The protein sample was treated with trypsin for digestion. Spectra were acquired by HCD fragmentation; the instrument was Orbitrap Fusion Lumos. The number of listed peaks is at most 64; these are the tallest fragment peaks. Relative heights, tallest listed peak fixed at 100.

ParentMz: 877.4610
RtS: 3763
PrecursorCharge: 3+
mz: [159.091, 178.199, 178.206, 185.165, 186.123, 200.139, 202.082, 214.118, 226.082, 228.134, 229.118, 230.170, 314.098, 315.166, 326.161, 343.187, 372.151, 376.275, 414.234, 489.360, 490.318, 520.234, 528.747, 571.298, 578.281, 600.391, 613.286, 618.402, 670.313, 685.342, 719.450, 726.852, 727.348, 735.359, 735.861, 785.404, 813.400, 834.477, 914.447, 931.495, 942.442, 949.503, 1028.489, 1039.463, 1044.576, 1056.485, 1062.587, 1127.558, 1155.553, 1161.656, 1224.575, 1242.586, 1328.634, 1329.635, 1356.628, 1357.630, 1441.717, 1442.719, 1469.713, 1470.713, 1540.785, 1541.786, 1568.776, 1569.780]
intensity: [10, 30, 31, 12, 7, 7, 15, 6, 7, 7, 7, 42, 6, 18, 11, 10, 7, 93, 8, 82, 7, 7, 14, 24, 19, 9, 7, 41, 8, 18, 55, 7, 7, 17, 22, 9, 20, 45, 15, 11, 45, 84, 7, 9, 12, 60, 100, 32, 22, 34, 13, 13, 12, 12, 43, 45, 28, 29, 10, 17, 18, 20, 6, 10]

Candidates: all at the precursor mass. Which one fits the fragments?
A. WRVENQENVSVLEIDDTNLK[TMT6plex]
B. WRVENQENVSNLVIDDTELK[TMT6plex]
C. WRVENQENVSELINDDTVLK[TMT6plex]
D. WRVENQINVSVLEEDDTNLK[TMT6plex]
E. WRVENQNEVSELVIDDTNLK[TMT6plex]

Which one? B, WRVENQENVSNLVIDDTELK[TMT6plex]. Count of matched b and y ions: 12 for A, 22 for B, 12 for C, 6 for D and 11 for E.

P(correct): 0.99
Peak identities:
m/z 159.091: immonium W
m/z 186.123: NV-CO internal
m/z 200.139: NL-CO internal
m/z 202.082: SN internal
m/z 214.118: NV internal
m/z 228.134: NL internal
m/z 229.118: VE internal
m/z 230.170: tag ion
m/z 315.166: SNL internal
m/z 326.161: b2-NH3
m/z 343.187: b2
m/z 372.151: ENQ internal
m/z 376.275: y1
m/z 414.234: VSNL internal
m/z 489.360: y2
m/z 520.234: b8-NH3++
m/z 528.747: b8++
m/z 571.298: b4
m/z 578.281: b9++
m/z 600.391: y3-H2O
m/z 613.286: b10-NH3++
m/z 618.402: y3
m/z 685.342: b5
m/z 719.450: y4
m/z 726.852: b12-NH3++
m/z 727.348: b12-NH3++ isotope
m/z 735.359: b12++
m/z 735.861: b12++ isotope
m/z 785.404: a6
m/z 813.400: b6
m/z 834.477: y5
m/z 914.447: a7
m/z 931.495: y6-H2O
m/z 942.442: b7
m/z 949.503: y6
m/z 1028.489: a8
m/z 1039.463: b8-NH3
m/z 1044.576: y7-H2O
m/z 1056.485: b8
m/z 1062.587: y7
m/z 1127.558: a9
m/z 1155.553: b9
m/z 1161.656: y8
m/z 1224.575: b10-H2O
m/z 1242.586: b10
m/z 1328.634: a11
m/z 1329.635: a11 isotope
m/z 1356.628: b11
m/z 1357.630: b11 isotope
m/z 1441.717: a12
m/z 1442.719: a12 isotope
m/z 1469.713: b12
m/z 1470.713: b12 isotope
m/z 1540.785: a13
m/z 1541.786: a13 isotope
m/z 1568.776: b13
m/z 1569.780: b13 isotope